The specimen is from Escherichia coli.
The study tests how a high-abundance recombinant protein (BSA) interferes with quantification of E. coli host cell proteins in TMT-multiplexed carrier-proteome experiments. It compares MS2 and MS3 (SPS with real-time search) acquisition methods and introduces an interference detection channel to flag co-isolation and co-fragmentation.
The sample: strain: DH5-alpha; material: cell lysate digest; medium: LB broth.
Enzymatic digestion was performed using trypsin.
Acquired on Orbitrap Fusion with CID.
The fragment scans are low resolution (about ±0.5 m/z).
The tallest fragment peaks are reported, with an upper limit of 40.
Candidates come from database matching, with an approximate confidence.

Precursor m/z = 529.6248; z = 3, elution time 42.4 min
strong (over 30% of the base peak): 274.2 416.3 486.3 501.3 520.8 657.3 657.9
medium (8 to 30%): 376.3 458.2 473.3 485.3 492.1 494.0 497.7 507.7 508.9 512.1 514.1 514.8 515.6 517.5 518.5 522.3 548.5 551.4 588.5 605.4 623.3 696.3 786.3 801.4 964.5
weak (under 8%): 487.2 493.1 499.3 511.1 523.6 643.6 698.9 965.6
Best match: [+229.1629]-FDIPVYHPDVR (prob. 0.99)
Monoisotopic mass: 1585.8456 Da
Bond coverage: 5 of 10
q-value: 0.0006
Protein: Dipeptidyl carboxypeptidase (dcp, P24171)
Location: 386-396
Protein's organism: Escherichia coli
Order taken from the database: F1-D2, I3-V5, P8-D9, V10-R11
Labelled peaks: 274.2: y2 | 486.3: y4 | 623.3: y5 | 786.3: y6 | 548.5: y9++ | 801.4: b5 | 964.5: b6 | 551.4: b7++ | 657.3: b9++ | 487.2: y4 iso1 | 965.6: b6 iso1